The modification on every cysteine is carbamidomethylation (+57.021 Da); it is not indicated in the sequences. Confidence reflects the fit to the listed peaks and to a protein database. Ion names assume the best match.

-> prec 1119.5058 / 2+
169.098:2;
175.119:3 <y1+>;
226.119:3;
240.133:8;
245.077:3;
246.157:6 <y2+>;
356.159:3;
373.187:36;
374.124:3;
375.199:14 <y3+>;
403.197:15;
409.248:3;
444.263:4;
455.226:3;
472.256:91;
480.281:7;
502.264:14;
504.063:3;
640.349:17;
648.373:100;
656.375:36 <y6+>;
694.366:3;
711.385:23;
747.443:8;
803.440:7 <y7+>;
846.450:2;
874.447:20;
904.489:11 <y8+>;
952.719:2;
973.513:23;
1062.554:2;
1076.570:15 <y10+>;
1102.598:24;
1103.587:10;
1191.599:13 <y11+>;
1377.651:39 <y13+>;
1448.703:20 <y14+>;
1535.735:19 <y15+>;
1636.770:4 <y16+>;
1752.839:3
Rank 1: IDEEDTSAGEDTATFPAIEAR
Confidence in the match: secure, 99%
Competing matches: nothing close
PTMs: none | Elemental formula: C93H144N24O40 | Error: -0.1 ppm | Cleavages seen: 12 of 20 | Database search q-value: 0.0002 | Species: Trichoplusia ni

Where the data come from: The study covers Spodoptera frugiperda and Trichoplusia ni. Conditions of this sample: strain: High Five; material: cells; extract: tryptic peptides, high pH reversed-phase prefractionated; method: MaxQuant Andromeda peak list, HCD FTMS. Proteolysis: trypsin. The software merged each recognised isotope cluster into one peak at charge 1.